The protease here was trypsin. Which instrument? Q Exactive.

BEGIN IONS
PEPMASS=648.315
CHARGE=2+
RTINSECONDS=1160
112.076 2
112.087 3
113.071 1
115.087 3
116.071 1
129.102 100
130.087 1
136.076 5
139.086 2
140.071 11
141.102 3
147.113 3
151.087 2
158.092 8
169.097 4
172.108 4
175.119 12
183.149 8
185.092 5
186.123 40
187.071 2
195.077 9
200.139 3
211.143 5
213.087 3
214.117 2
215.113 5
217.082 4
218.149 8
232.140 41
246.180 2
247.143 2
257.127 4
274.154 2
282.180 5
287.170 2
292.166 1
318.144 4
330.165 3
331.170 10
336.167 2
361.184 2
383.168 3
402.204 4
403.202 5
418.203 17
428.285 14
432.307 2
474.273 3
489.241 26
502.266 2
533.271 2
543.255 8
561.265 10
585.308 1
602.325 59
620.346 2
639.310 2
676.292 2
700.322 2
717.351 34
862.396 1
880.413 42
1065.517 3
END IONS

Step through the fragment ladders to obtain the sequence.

The neutral mass calculated from the precursor m/z 648.315 and charge 2+ is 1294.615 Da.

From a start of water plus a proton (19.018), the y ions read from the C-terminal end:
y1 175.119: +156.101 = R
y2 232.140: +57.021 = G
y3 361.184: +129.044 = E
y4 418.203: +57.019 = G
y5 489.241: +71.038 = A
y6 602.325: +113.084 = L/I
y7 717.351: +115.026 = D
y8 880.413: +163.062 = Y
Remaining mass between the last y ion and MH+: 415.21 = a gap that this step does not resolve

What the steps support is <415.21>YDLAGEGR; they leave the rest open. L stands for leucine or isoleucine, which have the same mass.

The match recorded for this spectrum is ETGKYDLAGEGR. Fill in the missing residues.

415.21 = ETGK (calculated 415.207)
Calculated mass 1294.615 Da; observed 1294.615 Da.

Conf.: confident
Peak identities:
602.325  y6
880.413  y8
232.140  y2
186.123  int. GK
717.351  y7
489.241  y5
418.203  y4
175.119  y1
158.092  y1-NH3
136.076  immonium Y
215.113  y2-NH3
112.087  immonium R-NH3
213.087  b2-H2O
287.170  int. TGK
361.184  y3
187.071  int. GE
533.271  y10^2
639.310  precursor-H2O^2
676.292  b6-H2O
700.322  y7-NH3
292.166  int. KY
862.396  y8-H2O